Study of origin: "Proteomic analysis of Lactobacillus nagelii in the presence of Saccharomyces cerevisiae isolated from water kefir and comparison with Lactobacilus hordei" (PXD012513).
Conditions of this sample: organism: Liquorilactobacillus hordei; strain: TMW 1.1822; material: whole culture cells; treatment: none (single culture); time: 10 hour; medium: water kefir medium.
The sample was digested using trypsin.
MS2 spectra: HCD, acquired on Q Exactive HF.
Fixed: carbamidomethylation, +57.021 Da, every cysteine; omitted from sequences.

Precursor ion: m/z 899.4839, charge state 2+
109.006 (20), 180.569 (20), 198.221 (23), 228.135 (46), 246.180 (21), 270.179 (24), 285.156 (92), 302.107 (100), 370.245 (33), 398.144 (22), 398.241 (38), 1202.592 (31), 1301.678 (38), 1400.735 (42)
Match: VQGIVVEQLDVDAADVK, 90%
Formula: C78H132N20O28
Error: +0.7 ppm
Protein: Acyl carrier protein (acpP, A0A3Q8CCP9)
Order not fixed by the main ion series: V1-Q2, E7-D15, V16-K17
Annotation:
y2: 246.180
y11: 1202.592
y12: 1301.678
y13: 1400.735
b2: 228.135
b3: 285.156
b4: 398.241
a4: 370.245
int GIV: 270.179